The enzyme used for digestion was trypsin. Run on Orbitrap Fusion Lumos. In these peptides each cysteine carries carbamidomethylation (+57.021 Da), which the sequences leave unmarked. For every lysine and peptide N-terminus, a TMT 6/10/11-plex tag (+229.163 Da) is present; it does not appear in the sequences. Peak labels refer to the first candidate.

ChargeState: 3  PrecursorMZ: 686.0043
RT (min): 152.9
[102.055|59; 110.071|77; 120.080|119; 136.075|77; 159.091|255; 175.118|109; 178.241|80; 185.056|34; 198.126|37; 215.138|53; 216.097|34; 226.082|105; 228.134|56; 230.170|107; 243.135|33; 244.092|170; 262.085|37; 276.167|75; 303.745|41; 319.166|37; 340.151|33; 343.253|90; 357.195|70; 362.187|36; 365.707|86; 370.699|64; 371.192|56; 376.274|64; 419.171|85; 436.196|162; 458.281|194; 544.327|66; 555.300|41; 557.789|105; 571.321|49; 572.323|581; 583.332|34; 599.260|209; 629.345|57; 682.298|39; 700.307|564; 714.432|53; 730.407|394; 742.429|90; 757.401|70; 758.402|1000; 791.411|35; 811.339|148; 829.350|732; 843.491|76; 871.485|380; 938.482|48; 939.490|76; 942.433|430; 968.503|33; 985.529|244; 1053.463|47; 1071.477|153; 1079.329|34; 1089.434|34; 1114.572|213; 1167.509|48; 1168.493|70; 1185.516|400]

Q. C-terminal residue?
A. R = arginine.

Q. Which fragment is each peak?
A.
- 102.055: immonium E
- 136.075: immonium Y
- 159.091: immonium W
- 175.118: y1
- 215.138: int EL-CO
- 216.097: int NE-CO
- 226.082: int NE-H2O
- 228.134: int LN
- 230.170: whole tag
- 243.135: int EL
- 244.092: int NE
- 262.085: int CT
- 276.167: y2
- 343.253: b1
- 419.171: y3-NH3
- 436.196: y3
- 458.281: b2
- 544.327: a3
- 555.300: b3-NH3
- 572.323: b3
- 599.260: y4
- 682.298: y5-H2O
- 700.307: y5
- 730.407: a4
- 758.402: b4
- 811.339: y6-H2O
- 829.350: y6
- 843.491: a5
- 871.485: b5
- 942.433: y7
- 968.503: b6-NH3
- 985.529: b6
- 1053.463: y8-H2O
- 1071.477: y8
- 1114.572: b7
- 1167.509: y9-H2O
- 1168.493: y9-NH3
- 1185.516: y9

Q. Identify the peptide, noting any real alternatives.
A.
1. LDNWLNELETYCTR (prob. 99%)

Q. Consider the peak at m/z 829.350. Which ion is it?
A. The ion observed at m/z 829.350 is y6. It represents the last 6 residues (ETYCTR), charge 1+.

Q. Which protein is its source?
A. Ras-related protein Rab-18 (RAB18, A0ABI7XQJ9), residues 99 to 112.